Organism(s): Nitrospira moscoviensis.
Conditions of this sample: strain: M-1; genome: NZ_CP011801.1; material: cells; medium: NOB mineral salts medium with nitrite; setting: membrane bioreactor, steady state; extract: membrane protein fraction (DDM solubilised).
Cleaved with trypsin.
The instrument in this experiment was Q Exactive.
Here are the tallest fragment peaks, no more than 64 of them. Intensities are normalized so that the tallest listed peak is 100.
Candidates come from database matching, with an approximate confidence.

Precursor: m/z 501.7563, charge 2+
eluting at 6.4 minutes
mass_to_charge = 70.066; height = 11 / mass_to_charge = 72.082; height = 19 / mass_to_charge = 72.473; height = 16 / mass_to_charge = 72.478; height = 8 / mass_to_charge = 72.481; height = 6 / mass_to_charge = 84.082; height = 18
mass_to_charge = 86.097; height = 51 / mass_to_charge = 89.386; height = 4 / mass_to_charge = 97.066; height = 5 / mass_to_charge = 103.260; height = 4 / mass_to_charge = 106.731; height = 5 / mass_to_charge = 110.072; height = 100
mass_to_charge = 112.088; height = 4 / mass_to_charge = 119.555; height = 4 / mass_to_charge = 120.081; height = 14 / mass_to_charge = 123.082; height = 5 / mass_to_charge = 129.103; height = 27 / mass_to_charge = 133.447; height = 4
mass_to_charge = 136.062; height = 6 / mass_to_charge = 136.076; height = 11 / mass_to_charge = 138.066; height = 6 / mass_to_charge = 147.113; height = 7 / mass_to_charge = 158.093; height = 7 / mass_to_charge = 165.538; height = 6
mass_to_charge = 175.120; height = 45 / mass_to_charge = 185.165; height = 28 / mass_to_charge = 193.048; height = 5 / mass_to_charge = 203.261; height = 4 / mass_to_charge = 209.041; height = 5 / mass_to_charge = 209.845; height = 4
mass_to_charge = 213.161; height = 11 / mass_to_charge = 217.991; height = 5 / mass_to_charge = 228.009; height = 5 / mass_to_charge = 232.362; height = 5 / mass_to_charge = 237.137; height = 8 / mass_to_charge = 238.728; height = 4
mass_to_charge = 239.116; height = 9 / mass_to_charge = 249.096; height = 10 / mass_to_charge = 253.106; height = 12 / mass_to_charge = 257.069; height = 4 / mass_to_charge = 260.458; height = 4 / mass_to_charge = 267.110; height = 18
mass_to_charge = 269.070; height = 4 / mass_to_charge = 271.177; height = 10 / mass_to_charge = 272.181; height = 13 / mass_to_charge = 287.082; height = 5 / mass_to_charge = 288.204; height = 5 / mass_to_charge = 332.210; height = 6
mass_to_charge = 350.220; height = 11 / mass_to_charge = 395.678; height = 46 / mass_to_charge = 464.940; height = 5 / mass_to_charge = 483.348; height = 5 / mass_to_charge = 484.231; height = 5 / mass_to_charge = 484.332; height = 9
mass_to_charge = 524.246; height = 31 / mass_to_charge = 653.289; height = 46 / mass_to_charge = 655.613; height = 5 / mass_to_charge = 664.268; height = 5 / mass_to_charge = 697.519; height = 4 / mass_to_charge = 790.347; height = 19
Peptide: LVHEGYER
Estimated probability: 95%
Mass error: +5.0 ppm; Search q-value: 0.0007; From protein: Protein translocase subunit SecA (secA, A0A0K2G7Q5); Residues: 753-760; Measured neutral mass: 1001.498 Da
Peak annotations: {"Imm-V": 72.08, "Imm-L/I": 86.10, "Imm-H": 110.07, "Imm-R-NH3": 112.09, "Imm-Y": 136.08, "y1-NH3": 158.09, "y1": 175.12, "a2": 185.17, "b2": 213.16, "internal VH": 237.14, "internal HE-CO": 239.12, "internal HE-H2O": 249.10, "internal HE": 267.11, "b3-H2O": 332.21, "b3": 350.22, "y6++": 395.68, "y4": 524.25, "y5": 653.29, "y6": 790.35}